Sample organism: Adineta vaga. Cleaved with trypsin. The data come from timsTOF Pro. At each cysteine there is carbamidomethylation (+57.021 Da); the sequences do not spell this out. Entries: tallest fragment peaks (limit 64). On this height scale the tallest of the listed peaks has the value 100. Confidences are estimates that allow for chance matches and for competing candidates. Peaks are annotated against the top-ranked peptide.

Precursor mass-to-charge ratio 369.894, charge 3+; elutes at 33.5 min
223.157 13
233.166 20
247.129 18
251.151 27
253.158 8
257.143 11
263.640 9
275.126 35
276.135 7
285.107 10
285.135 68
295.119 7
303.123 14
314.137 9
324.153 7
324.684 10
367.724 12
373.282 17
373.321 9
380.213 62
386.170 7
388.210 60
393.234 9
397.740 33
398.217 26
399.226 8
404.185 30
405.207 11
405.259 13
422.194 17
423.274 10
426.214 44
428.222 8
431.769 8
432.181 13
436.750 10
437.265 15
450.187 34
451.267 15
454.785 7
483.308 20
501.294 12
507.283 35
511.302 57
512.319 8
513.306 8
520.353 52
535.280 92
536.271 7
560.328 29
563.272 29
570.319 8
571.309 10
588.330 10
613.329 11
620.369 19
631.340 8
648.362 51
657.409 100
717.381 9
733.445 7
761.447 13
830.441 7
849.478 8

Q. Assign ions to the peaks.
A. y5 (657.41), y4 (520.35), y6(2+) (397.74), y3 (373.28), b4 (451.27), a4 (423.27), b5 (588.33), b6-H2O (717.38), b5-H2O (570.32)

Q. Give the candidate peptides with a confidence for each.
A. TVLHHFLIK (high)